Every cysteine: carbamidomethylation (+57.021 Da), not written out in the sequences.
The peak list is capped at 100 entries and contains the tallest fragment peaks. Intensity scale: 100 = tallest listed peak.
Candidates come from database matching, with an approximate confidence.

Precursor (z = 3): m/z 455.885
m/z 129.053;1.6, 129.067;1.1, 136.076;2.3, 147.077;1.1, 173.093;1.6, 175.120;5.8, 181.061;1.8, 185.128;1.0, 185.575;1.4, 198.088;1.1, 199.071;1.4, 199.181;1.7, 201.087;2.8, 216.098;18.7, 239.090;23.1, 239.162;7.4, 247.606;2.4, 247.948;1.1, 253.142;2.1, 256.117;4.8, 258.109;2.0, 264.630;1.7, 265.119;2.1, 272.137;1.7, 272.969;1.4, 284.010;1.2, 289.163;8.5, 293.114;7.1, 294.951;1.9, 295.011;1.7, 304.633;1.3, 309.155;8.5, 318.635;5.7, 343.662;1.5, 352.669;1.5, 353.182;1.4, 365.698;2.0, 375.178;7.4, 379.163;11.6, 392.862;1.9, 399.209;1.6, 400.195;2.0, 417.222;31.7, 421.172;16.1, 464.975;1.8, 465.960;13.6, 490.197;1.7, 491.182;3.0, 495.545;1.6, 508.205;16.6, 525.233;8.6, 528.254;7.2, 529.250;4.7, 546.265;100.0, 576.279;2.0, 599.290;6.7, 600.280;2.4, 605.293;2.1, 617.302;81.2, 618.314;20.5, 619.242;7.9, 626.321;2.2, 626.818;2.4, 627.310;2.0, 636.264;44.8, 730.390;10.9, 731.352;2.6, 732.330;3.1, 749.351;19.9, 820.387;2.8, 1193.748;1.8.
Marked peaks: no assignments
Likeliest peptide: unassigned

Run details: The sample was prepared from Homo sapiens. Proteins were cut into peptides with trypsin. Fragment ions were generated by HCD.